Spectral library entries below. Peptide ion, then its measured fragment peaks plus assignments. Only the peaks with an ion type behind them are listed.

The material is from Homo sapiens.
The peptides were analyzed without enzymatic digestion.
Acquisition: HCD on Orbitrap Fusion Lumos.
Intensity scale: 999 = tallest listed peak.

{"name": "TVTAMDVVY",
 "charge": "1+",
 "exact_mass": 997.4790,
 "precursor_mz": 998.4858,
 "mz_values": [136.08, 173.13, 201.12, 281.15, 302.17, 304.13, 314.17, 318.11, 346.14, 355.20, 373.21, 417.18, 419.16, 486.24, 504.25, 601.26, 619.27, 700.33, 718.34],
 "intensity_values": [168, 307, 421, 442, 340, 106, 88, 312, 243, 610, 242, 154, 999, 169, 88, 601, 423, 318, 148],
 "assignment": ["immonium Y", "a2", "b2", "y2", "b3", "int. TAM", "int. DVV", "int. AMD", "int. MDV", "b4-18", "b4", "int. AMDV", "int. TAMD", "b5-18", "b5", "b6-18", "b6", "b7-18", "b7"]}
Est. probability: 0.99

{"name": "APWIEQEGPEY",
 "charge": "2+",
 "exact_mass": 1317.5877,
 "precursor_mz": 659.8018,
 "mz_values": [136.08, 159.09, 169.10, 182.08, 284.12, 293.11, 355.18, 390.17, 397.22, 408.18, 440.27, 465.20, 468.26, 500.23, 526.27, 597.30, 654.32, 725.36, 836.40, 854.41, 893.41, 911.42, 1137.52],
 "intensity_values": [999, 142, 106, 938, 205, 214, 324, 211, 187, 279, 179, 128, 286, 165, 267, 224, 150, 290, 106, 223, 112, 739, 295],
 "assignment": ["immonium Y", "immonium W", "b2", "y1", "int. EGP", "y2-18", "b3", "y3-18", "int. PWI", "y3", "a4", "y4", "b4", "int. IEQE", "int. PWIE", "b5", "int. PWIEQ", "b6", "b7-18", "b7", "b8-18", "b8", "b10"]}
Est. probability: 0.99